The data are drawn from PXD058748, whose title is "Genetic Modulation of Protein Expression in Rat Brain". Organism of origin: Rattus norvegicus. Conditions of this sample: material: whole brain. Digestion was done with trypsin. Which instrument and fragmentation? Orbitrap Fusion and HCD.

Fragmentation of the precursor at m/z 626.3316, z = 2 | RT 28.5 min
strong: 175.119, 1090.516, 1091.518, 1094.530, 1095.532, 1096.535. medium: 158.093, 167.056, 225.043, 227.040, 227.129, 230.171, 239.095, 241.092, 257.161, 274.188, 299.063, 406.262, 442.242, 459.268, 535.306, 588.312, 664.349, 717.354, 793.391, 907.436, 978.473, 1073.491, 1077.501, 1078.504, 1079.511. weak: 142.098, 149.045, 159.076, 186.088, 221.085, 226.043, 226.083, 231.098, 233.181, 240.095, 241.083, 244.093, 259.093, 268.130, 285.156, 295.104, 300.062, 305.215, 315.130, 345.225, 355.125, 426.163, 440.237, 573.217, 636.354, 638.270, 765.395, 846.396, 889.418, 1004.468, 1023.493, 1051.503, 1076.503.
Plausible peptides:
1. [TMTpro]-TEEENAVR (99%)
Error: +4.7 ppm
Share of listed intensity explained: 45%
Precursor neutral mass: 1250.649 Da
Order taken from the database: none
Peak identities: 175.12 y1; 274.19 y2; 345.23 y3; 459.27 y4; 588.31 y5; 717.35 y6; 846.40 y7; 406.26 b1; 535.31 b2; 664.35 b3; 793.39 b4; 907.44 b5; 978.47 b6; 158.09 y1-NH3; 257.16 y2-NH3; 442.24 y4-NH3; 889.42 b5-H2O; 636.35 a3; 765.40 a4; 186.09 int(NA); 226.08 int(EN-H2O); 231.10 int(EE-CO); 241.08 int(EE-H2O); 244.09 int(EN); 259.09 int(EE); 285.16 int(NAV); 315.13 int(ENA); 305.22 cleaved tag